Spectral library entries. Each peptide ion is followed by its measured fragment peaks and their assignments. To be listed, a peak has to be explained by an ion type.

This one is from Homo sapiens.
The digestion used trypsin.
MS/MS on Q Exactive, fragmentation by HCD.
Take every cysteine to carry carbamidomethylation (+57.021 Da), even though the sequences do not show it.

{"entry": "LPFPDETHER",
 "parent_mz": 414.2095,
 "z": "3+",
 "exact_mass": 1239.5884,
 "peakList": [[86.097, 999, "immonium L/I"], [102.056, 110, "immonium E"], [110.073, 126, "immonium H"], [120.082, 268, "immonium F"], [175.121, 169, "y1"], [183.151, 73, "a2"], [185.095, 41, "int PD-CO"], [211.147, 48, "b2"], [213.090, 58, "int PD"], [217.136, 409, "int PF-CO"], [245.131, 144, "int PF"], [304.167, 48, "y2"], [327.163, 33, "y5-H2O(2+)"], [342.135, 34, "int PDE"], [376.515, 95, "y9(3+)"], [433.202, 52, "y7-H2O(2+)"], [441.221, 50, "y3"], [442.203, 616, "y7(2+)"], [515.741, 99, "y8(2+)"], [542.278, 60, "y4"], [654.294, 112, "y5-NH3"], [671.321, 97, "y5"], [786.356, 148, "y6"], [883.399, 225, "y7"]]}
Reliability: 0.99

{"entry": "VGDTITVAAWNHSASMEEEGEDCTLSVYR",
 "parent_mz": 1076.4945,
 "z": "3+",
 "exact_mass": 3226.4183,
 "peakList": [[272.129, 279, "b3"], [338.189, 211, "y2"], [355.168, 298, "b4-H2O"], [373.177, 370, "b4"], [468.257, 231, "b5-H2O"], [524.287, 483, "y4"], [569.299, 344, "b6-H2O"], [587.303, 193, "b6"], [637.374, 180, "y5"], [712.357, 185, "b14(2+)"], [898.450, 511, "y7"], [1013.485, 439, "y8"], [1050.443, 236, "y18(2+)"], [1199.563, 999, "y10"], [1200.505, 666, "y20(2+)"], [1263.032, 204, "y22-NH3(2+)"], [1328.587, 443, "y11"], [1457.626, 335, "y12"], [1586.673, 270, "y13"], [1804.724, 230, "y15"], [1962.798, 235, "y17"]]}
Reliability: 0.99